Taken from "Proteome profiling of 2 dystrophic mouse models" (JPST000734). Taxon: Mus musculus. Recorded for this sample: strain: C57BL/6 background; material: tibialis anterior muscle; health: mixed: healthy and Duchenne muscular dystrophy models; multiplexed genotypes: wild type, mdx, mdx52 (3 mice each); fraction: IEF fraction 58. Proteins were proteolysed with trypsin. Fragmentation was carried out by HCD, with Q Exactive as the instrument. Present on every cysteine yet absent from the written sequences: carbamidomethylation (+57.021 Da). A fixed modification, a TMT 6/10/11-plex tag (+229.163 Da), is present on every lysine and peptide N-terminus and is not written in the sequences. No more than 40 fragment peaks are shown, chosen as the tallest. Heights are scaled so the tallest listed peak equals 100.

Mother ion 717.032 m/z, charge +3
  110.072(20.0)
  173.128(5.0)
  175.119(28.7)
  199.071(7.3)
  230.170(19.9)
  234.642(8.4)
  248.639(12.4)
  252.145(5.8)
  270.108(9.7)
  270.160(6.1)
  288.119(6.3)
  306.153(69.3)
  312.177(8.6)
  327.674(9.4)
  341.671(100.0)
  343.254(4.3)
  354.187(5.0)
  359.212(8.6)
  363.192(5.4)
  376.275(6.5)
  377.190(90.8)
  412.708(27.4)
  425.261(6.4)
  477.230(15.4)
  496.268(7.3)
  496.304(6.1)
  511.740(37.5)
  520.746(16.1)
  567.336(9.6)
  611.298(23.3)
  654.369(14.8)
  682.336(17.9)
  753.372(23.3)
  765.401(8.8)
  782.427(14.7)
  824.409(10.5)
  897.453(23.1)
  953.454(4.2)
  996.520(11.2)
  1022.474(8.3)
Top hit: EHDAAAESLVDQSAALHR
Confidence: 99%
Other candidates: none found
Formula: C87[13C]4H146N27[15N]O32
Monoisotopic mass: 2148.0762 Da
Intensity explained: 91%
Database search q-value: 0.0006
Organism: Mus musculus
Peaks accounted for: 341.671 = b4++; 377.190 = b5++; 306.153 = b3++; 511.740 = b8-H2O++; 175.119 = y1+; 412.708 = b6++; 753.372 = b5+; 611.298 = b3+; 897.453 = y8+; 110.072 = immonium H; 230.170 = whole tag; 682.336 = b4+; 520.746 = b8++; 477.230 = b7++; 654.369 = y6+; 782.427 = y7+; 248.639 = b2++; 996.520 = y9+; 824.409 = b6+; 270.108 = int AES-H2O; 567.336 = y5+; 765.401 = y7-NH3+; 359.212 = b1+; 312.177 = y2+; 1022.474 = b8-H2O+; 496.268 = b2+; 425.261 = y3+; 288.119 = int AES; 496.304 = y4+; 953.454 = b7+